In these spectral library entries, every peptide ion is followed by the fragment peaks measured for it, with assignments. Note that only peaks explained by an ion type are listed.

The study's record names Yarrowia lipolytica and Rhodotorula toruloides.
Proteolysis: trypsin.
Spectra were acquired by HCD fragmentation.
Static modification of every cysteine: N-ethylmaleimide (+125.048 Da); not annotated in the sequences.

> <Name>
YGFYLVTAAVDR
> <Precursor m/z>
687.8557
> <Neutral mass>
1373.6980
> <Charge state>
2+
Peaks
[120.08, 522] "Imm-F"
[136.07, 380] "Imm-Y"
[158.09, 241] "y1-NH3"
[175.12, 140] "y1"
[221.09, 141] "b2"
[368.16, 468] "b3"
[460.25, 152] "y4"
[481.24, 185] "int. GFYL"
[531.29, 188] "y5"
[616.31, 108] "a5"
[632.34, 841] "y6"
[644.31, 92] "b5"
[731.41, 999] "y7"
[844.49, 722] "y8"
[1007.55, 514] "y9"
[1211.64, 117] "y11"
$$$$
Estimated confidence: confident